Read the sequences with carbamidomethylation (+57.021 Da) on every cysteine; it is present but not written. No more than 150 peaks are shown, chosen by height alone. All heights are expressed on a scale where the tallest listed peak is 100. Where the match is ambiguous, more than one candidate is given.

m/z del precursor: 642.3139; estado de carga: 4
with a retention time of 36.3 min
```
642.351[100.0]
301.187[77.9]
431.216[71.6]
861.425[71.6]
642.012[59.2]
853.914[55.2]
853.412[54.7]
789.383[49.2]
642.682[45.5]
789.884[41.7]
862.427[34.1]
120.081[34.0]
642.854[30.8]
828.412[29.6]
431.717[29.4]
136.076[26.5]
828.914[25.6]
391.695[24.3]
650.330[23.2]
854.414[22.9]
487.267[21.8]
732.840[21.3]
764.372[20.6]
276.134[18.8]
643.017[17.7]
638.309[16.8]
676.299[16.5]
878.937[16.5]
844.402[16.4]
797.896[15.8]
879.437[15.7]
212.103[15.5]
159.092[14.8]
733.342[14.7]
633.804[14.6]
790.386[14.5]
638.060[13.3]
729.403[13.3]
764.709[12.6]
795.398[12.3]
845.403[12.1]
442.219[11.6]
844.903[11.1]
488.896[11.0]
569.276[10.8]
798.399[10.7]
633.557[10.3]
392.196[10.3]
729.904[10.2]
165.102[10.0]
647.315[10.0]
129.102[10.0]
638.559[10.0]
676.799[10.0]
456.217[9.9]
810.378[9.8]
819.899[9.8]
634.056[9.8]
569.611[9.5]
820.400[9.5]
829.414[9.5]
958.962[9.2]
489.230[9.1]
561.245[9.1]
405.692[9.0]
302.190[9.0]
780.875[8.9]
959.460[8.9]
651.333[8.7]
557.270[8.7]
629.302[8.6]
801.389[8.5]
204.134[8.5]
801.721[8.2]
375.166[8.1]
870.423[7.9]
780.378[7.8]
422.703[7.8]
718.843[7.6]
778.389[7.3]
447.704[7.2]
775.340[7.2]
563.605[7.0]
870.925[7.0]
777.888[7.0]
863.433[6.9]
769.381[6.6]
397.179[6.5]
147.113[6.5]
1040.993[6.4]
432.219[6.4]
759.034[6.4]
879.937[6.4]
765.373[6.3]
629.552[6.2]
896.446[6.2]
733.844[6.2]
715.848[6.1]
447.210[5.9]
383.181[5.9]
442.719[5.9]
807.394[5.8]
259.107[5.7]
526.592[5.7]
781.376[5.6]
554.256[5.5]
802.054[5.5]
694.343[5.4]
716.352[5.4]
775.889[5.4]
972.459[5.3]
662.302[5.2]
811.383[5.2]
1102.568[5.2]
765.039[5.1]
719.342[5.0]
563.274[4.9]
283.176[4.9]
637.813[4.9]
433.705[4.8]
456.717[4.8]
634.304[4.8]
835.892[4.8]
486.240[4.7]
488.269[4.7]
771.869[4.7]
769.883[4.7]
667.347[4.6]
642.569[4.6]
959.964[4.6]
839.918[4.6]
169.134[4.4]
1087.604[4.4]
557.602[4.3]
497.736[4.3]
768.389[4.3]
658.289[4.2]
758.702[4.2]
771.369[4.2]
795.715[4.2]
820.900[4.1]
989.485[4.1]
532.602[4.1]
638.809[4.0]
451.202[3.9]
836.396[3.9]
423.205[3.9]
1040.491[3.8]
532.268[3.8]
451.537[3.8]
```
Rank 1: FQKENYTTSDHLLQPNYWPGK (firm, 99%)
Modifications: none | Formula: C118H168N30O35 | Calculated mass: 2565.2288 Da | Precursor error: -0.9 ppm | Share of listed intensity explained: 67% | Residues the ladder does not order: F1-Q2, K3-N5, S9-H11
Peak annotations:
ion	m/z
y1	147.113
y2	204.134
y3	301.187
y4	487.267
y5	650.330
y6	764.372
y7	861.425
y7++	431.216
y8	989.485
y9	1102.568
y13++	777.888
y14++	828.412
y15++	878.937
b2	276.134
b5	647.315
b6	810.378
b6++	405.692
b7++	456.217
b11++	676.299
b11+++	451.202
b12++	732.840
b12+++	488.896
b13++	789.383
b13+++	526.592
b14++	853.412
b14+++	569.276
b16++	958.962
b17++	1040.491
y1-H2O	129.102
y3-H2O	283.176
y7-NH3	844.402
y7-NH3++	422.703
y8-NH3	972.459
y13-NH3++	769.381
y14-NH3++	819.899
y15-NH3++	870.423
b2-NH3	259.107
b5-H2O	629.302
b6-NH3++	397.179
b7-H2O++	447.210
b7-NH3++	447.704
b8-H2O++	497.736
b13-H2O++	780.378
b13-NH3++	780.875
prec-H2O++++	637.813
prec-NH3++++	638.060
internal PN	212.103
internal PNY	375.166
internal PNYW	561.245
Imm-F	120.081
Imm-Y	136.076
Imm-W	159.092
y3 isotope	302.190
y7-NH3++ isotope	423.205
y7++ isotope	431.717
y7++ 2nd isotope	432.219
b11+++ isotope	451.537
b7++ isotope	456.717
y4 isotope	488.269
b12+++ isotope	489.230
b14+++ isotope	569.611
prec-NH3++++ isotope	638.309
prec-NH3++++ 2nd isotope	638.559
prec-NH3++++ 3rd isotope	638.809
y5 isotope	651.333
b11++ isotope	676.799
b12++ isotope	733.342
b12++ 2nd isotope	733.844
y6 isotope	765.373
y13-NH3++ isotope	769.883
y13++ isotope	778.389
b13-NH3++ isotope	781.376
b13++ isotope	789.884
b13++ 2nd isotope	790.386
b6 isotope	811.383
y14-NH3++ isotope	820.400
y14-NH3++ 2nd isotope	820.900
y14++ isotope	828.914
y14++ 2nd isotope	829.414
y7-NH3 isotope	845.403
b14++ isotope	853.914
b14++ 2nd isotope	854.414
y7 isotope	862.427
y7 2nd isotope	863.433
y15-NH3++ isotope	870.925
y15++ isotope	879.437
y15++ 2nd isotope	879.937
b16++ isotope	959.460
b16++ 2nd isotope	959.964
b17++ isotope	1040.993

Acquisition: Sample details: run type: standard. Fragmentation technique: HCD. Sample: chemically synthesised peptides.